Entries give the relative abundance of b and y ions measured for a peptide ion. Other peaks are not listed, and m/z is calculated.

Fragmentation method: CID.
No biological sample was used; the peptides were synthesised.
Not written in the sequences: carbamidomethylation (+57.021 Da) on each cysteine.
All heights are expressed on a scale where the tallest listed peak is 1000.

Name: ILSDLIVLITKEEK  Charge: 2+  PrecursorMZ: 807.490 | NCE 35
276.155 | 85 <y2>
314.207 | 34 <b3>
405.198 | 85 <y3>
429.234 | 203 <b4>
430.758 | 85 <y7^2+>
480.292 | 34 <y8^2+>
533.293 | 186 <y4>
536.834 | 68 <y9^2+>
542.318 | 322 <b5>
593.376 | 102 <y10^2+>
605.394 | 51 <b11^2+>
634.341 | 508 <y5>
650.890 | 68 <y11^2+>
655.403 | 203 <b6>
669.916 | 34 <b12^2+>
694.406 | 695 <y12^2+>
734.437 | 68 <b13^2+>
747.425 | 542 <y6>
750.948 | 203 <y13^2+>
754.471 | 441 <b7>
860.509 | 644 <y7>
867.555 | 254 <b8>
959.577 | 1000 <y8>
980.639 | 85 <b9>
1072.661 | 508 <y9>
1081.687 | 68 <b10>
1185.745 | 102 <y10>
1209.782 | 34 <b11>
1300.772 | 68 <y11>
1338.824 | 254 <b12>
1387.804 | 237 <y12>
1467.867 | 102 <b13>

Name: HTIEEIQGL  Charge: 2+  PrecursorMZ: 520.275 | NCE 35
189.123 | 330 <y2>
317.182 | 290 <y3>
352.198 | 10 <b3>
362.187 | 210 <b6^2+>
426.217 | 180 <b7^2+>
430.266 | 110 <y4>
454.727 | 550 <b8^2+>
481.241 | 80 <b4>
559.309 | 50 <y5>
610.283 | 270 <b5>
688.351 | 20 <y6>
723.367 | 650 <b6>
851.426 | 1000 <b7>
908.447 | 200 <b8>

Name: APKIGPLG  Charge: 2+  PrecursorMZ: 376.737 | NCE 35
169.097 | 70 <b2>
189.123 | 10 <y2>
282.679 | 70 <b6^2+>
286.176 | 40 <y3>
297.192 | 60 <b3>
339.221 | 620 <b7^2+>
341.218 | 1000 <y7^2+>
343.198 | 50 <y4>
410.276 | 60 <b4>
456.282 | 50 <y5>
467.298 | 40 <b5>
564.350 | 40 <b6>
584.377 | 280 <y6>
677.434 | 10 <b7>
681.429 | 80 <y7>

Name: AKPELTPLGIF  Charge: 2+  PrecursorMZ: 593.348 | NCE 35
200.139 | 110 <b2>
270.163 | 10 <b5^2+>
279.170 | 20 <y2>
336.192 | 30 <y3>
425.755 | 20 <b8^2+>
426.235 | 30 <b4>
449.276 | 30 <y4>
454.266 | 110 <b9^2+>
510.808 | 1000 <b10^2+>
539.319 | 320 <b5>
546.329 | 320 <y5>
557.829 | 90 <y10^2+>
640.366 | 280 <b6>
647.376 | 270 <y6>
737.419 | 30 <b7>
760.460 | 60 <y7>
850.503 | 120 <b8>
889.503 | 20 <y8>
907.525 | 250 <b9>
986.556 | 670 <y9>
1020.609 | 440 <b10>

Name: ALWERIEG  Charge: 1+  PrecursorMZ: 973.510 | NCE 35
371.208 | 50 <b3>
474.267 | 260 <y4>
500.250 | 50 <b4>
603.310 | 30 <y5>
656.352 | 440 <b5>
769.436 | 100 <b6>
789.389 | 30 <y6>
898.478 | 1000 <b7>
902.473 | 20 <y7>

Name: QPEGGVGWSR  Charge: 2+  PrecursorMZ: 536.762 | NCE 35
175.119 | 40 <y1>
262.151 | 470 <y2>
355.161 | 20 <b3>
424.206 | 100 <y8^2+>
448.230 | 140 <y3>
472.733 | 30 <y9^2+>
505.252 | 1000 <y4>
568.273 | 20 <b6>
604.320 | 120 <y5>
661.342 | 70 <y6>
718.363 | 140 <y7>
847.406 | 30 <y8>
898.405 | 20 <b9>

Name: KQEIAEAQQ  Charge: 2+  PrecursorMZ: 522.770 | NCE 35
147.076 | 30 <y1>
250.147 | 20 <b4^2+>
257.161 | 120 <b2>
275.135 | 180 <y2>
346.172 | 410 <y3>
350.187 | 20 <b6^2+>
386.203 | 140 <b3>
449.735 | 130 <b8^2+>
475.215 | 300 <y4>
499.287 | 820 <b4>
546.252 | 550 <y5>
570.325 | 680 <b5>
659.336 | 110 <y6>
699.367 | 690 <b6>
770.404 | 460 <b7>
788.378 | 90 <y7>
898.463 | 1000 <b8>
916.437 | 100 <y8>

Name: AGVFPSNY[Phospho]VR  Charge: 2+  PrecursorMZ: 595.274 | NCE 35
228.134 | 110 <b3>
274.187 | 10 <y2>
375.203 | 150 <b4>
408.176 | 160 <y6^2+>
472.255 | 30 <b5>
481.710 | 790 <y7^2+>
517.217 | 10 <y3>
531.244 | 50 <y8^2+>
559.287 | 20 <b6>
631.260 | 10 <y4>
718.292 | 50 <y5>
815.345 | 1000 <y6>
962.413 | 80 <y7>
1015.428 | 10 <b9>

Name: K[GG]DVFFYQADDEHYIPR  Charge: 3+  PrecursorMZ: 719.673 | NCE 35
229.124 | 10 <b3^2+>
272.172 | 480 <y2>
343.193 | 180 <y5^2+>
358.172 | 320 <b2>
376.192 | 10 <b5^2+>
385.256 | 300 <y3>
407.714 | 100 <y6^2+>
457.241 | 430 <b3>
457.724 | 150 <b6^2+>
465.227 | 230 <y7^2+>
521.753 | 20 <b7^2+>
522.741 | 130 <y8^2+>
548.319 | 480 <y4>
557.272 | 40 <b8^2+>
558.259 | 320 <y9^2+>
604.309 | 270 <b4>
614.785 | 140 <b9^2+>
622.289 | 110 <y10^2+>
672.299 | 20 <b10^2+>
685.378 | 340 <y5>
703.820 | 940 <y11^2+>
751.377 | 290 <b5>
777.355 | 790 <y12^2+>
805.350 | 110 <b12^2+>
814.421 | 140 <y6>
850.889 | 980 <y13^2+>
886.881 | 140 <b13^2+>
900.423 | 1000 <y14^2+>
914.441 | 160 <b6>
929.448 | 240 <y7>
943.423 | 270 <b14^2+>
957.936 | 180 <y15^2+>
1042.499 | 90 <b7>
1044.474 | 240 <y8>
1113.536 | 30 <b8>
1115.512 | 300 <y9>
1228.563 | 50 <b9>
1243.570 | 60 <y10>
1343.590 | 60 <b10>
1406.634 | 20 <y11>
1472.633 | 30 <b11>

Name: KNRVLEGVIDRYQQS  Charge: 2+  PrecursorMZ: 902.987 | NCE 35
399.246 | 20 <b3>
448.769 | 20 <b8^2+>
498.315 | 30 <b4>
525.230 | 20 <y4>
533.270 | 10 <y9^2+>
562.825 | 10 <b10^2+>
611.399 | 70 <b5>
640.875 | 60 <b11^2+>
681.331 | 970 <y5>
703.867 | 30 <y12^2+>
722.407 | 40 <b12^2+>
740.441 | 500 <b6>
781.918 | 100 <y13^2+>
786.436 | 250 <b13^2+>
796.358 | 90 <y6>
797.463 | 190 <b7>
838.939 | 90 <y14^2+>
850.466 | 410 <b14^2+>
896.531 | 30 <b8>
909.442 | 30 <y7>
1008.511 | 20 <y8>
1009.615 | 80 <b9>
1065.532 | 730 <y9>
1124.642 | 1000 <b10>
1194.575 | 70 <y10>
1307.659 | 60 <y11>
1406.727 | 130 <y12>

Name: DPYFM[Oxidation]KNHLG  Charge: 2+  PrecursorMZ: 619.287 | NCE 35
358.181 | 10 <y6^2+>
376.150 | 20 <b3>
513.247 | 80 <y8^2+>
523.219 | 20 <b4>
525.229 | 60 <b8^2+>
561.774 | 1000 <y9^2+>
568.320 | 40 <y5>
581.771 | 160 <b9^2+>
715.356 | 30 <y6>
798.349 | 10 <b6>
862.424 | 50 <y7>
1049.451 | 10 <b8>

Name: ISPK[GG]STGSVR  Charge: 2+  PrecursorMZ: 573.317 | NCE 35
473.259 | 1000 <y8^2+>
516.775 | 60 <y9^2+>
540.314 | 10 <b4>
606.321 | 20 <y6>
945.511 | 30 <y8>

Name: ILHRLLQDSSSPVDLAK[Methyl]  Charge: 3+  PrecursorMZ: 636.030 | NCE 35
227.175 | 40 <b2>
260.671 | 10 <b4^2+>
317.213 | 20 <b5^2+>
328.703 | 160 <y6^2+>
345.250 | 90 <y3>
364.234 | 50 <b3>
372.219 | 80 <y7^2+>
373.755 | 90 <b6^2+>
415.735 | 10 <y8^2+>
437.785 | 290 <b7^2+>
459.251 | 10 <y9^2+>
460.277 | 60 <y4>
495.298 | 480 <b8^2+>
516.764 | 20 <y10^2+>
520.335 | 70 <b4>
538.814 | 530 <b9^2+>
559.345 | 100 <y5>
580.793 | 70 <y11^2+>
582.330 | 260 <b10^2+>
625.846 | 140 <b11^2+>
656.398 | 550 <y6>
674.373 | 10 <b12^2+>
693.877 | 10 <y13^2+>
723.907 | 20 <b13^2+>
743.430 | 330 <y7>
746.504 | 170 <b6>
771.928 | 230 <y14^2+>
781.420 | 110 <b14^2+>
830.462 | 290 <y8>
837.962 | 40 <b15^2+>
840.457 | 1000 <y15^2+>
873.481 | 50 <b16^2+>
874.562 | 50 <b7>
896.999 | 70 <y16^2+>
917.494 | 160 <y9>
989.589 | 30 <b8>
1032.521 | 150 <y10>
1076.621 | 20 <b9>
1160.579 | 20 <y11>
1163.653 | 30 <b10>
1250.685 | 30 <b11>